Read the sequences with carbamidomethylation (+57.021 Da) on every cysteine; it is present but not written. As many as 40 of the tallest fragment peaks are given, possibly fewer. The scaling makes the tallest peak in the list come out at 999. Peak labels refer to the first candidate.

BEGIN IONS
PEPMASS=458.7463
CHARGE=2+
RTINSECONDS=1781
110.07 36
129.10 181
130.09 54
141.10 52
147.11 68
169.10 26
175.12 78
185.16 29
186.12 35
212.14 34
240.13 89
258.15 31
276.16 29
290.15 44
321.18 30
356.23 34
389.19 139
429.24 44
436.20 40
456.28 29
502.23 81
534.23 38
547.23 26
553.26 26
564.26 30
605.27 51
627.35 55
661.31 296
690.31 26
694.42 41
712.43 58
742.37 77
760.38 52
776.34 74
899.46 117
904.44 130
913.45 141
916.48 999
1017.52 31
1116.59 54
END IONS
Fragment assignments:
| m/z | ion |
|---|---|
| 175.12 | y1 +R |
| 290.15 | y2 +D |
| 760.38 | y6 |
| 627.35 | b5 |
| 742.37 | b6 +D |
| 916.48 | p |
Assignment: RIVEEDR (85%); else another sequence or form (15%)
Modified residues: none
Chemical formula: C37H65N13O14
Calculated monoisotopic mass: 915.4774 Da
Mass error: +0.7 ppm
Explained intensity: 37%
Backbone bonds with an ion: 3 of 6
Residues whose order the peaks leave open: I2-E5

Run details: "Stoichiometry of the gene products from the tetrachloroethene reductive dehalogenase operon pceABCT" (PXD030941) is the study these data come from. Enzymatic digestion was performed using trypsin. Acquired on Orbitrap Exploris 480.